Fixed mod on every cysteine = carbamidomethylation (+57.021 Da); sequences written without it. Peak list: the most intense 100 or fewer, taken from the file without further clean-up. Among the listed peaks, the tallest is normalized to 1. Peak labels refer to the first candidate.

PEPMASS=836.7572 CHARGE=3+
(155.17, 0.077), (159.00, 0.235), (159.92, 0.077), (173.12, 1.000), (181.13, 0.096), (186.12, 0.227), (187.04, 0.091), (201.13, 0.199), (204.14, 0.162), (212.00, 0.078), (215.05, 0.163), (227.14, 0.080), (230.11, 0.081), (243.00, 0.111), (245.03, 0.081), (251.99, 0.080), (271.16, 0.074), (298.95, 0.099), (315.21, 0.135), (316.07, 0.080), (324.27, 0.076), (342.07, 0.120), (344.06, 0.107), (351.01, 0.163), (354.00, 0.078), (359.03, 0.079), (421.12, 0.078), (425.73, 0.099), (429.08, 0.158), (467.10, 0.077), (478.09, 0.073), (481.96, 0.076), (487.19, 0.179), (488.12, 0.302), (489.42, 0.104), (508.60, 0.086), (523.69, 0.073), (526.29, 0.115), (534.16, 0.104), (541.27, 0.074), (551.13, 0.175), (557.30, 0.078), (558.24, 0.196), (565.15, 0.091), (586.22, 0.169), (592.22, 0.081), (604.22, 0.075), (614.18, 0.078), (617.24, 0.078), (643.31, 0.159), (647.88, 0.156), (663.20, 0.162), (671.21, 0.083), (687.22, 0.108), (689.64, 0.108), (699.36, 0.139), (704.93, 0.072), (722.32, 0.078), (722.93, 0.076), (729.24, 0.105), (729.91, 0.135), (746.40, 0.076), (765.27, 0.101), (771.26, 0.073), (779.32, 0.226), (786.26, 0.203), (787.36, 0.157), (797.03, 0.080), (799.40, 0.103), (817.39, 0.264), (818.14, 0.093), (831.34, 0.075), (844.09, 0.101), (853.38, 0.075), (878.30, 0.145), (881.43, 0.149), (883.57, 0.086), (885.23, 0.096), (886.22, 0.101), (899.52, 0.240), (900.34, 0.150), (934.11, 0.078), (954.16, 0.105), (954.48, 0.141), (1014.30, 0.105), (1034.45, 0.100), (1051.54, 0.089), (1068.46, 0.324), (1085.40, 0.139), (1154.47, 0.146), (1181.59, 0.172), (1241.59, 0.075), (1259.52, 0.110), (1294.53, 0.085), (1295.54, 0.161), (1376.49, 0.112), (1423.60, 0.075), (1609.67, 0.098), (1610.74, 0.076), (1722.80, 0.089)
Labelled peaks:
* 204.14 = y(2) +GK
* 488.12 = y(4) +HF
* 617.24 = y(5) +E
* 746.40 = y(6) +Q(+0.98)
* 817.39 = y(7) +A
* 954.48 = y(8) +H
* 1068.46 = y(9) +N
* 1181.59 = y(10) +L
* 1294.53 = y(11) +L
* 647.88 = y(11)++
* 1423.60 = y(12) +E
* 1609.67 = y(13) +W
* 1722.80 = y(14) +I
* 689.64 = y(17)+++ +EDV
* 1154.47 = y(20)++ +GGK
* 201.13 = b(2) +TV
* 315.21 = b(4) +GG
* 687.22 = b(7) +KED
* 786.26 = b(8) +V
* 899.52 = b(9) +I
* 186.12 = y(2)-H2O
* 799.40 = y(7)-H2O
* 881.43 = b(9)-H2O
* 173.12 = a(2)
* 230.11 = a(3)
* 159.00 = Imm-W
* 900.34 = b(9) iso1
* 1610.74 = y(13) iso1
Proposed sequence: TVGGKEDVIWELLNHAQ(+0.98)EHFGK (confidence 98%)
PTMs: deamidation on Q17; Chemical formula: C113H170N30O35; Calculated monoisotopic mass: 2507.2445 Da; Error: +2.1 ppm; Intensity explained: 41%; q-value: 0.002; Residues the ladder does not order: T1-V2, E6-D7, H19-F20, G21-K22

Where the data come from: Protein cleavage by trypsin. The fragmentation method was HCD. The fragment scans are low resolution (about ±0.5 m/z).